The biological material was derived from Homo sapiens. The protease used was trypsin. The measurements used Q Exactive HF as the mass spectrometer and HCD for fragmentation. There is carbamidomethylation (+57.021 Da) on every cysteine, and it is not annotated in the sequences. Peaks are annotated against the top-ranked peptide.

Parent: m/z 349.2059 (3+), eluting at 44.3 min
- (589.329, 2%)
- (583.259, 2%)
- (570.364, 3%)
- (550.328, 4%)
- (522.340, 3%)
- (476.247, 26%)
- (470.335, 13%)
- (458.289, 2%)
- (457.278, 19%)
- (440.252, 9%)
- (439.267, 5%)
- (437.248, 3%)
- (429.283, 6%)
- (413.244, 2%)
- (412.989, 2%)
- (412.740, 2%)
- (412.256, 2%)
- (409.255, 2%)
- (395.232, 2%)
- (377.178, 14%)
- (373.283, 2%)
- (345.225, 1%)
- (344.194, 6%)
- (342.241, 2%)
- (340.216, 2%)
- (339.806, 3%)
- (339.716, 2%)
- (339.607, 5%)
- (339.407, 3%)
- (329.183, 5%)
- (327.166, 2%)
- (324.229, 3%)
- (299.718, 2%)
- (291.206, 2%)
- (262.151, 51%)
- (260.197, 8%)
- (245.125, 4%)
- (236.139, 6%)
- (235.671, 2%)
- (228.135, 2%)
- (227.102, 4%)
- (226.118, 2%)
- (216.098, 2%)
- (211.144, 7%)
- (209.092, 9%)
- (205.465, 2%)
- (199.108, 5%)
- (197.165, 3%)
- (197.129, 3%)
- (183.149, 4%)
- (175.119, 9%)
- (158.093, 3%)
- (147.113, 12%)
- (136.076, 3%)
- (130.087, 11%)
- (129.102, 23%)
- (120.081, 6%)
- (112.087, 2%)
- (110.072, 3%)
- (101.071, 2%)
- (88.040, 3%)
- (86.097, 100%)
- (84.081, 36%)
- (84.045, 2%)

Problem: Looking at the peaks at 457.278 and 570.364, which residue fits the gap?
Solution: The gap is 113.086, which matches leucine or isoleucine (L/I), residue mass 113.084.

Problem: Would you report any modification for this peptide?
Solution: Modifications to report: none.

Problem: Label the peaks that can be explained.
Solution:
86.097  Imm-L/I
262.151  y2
84.081  Imm-K-NH3
476.247  y4
457.278  b4
377.178  y3
175.119  y1
440.252  b4-NH3
344.194  b3
429.283  a4
329.183  int(TNL)
439.267  b4-H2O
245.125  y2-NH3
158.093  y1-NH3
570.364  b5
88.040  Imm-D
228.135  int(NL)
327.166  b3-NH3
216.098  int(TN)
112.087  Imm-R-NH3
589.329  y5

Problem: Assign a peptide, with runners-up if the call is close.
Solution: KTNLIVDSR
Confidence: high

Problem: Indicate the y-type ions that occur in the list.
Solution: y1, y2, y3, y4 and y5.

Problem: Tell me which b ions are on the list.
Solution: b3, b4 and b5.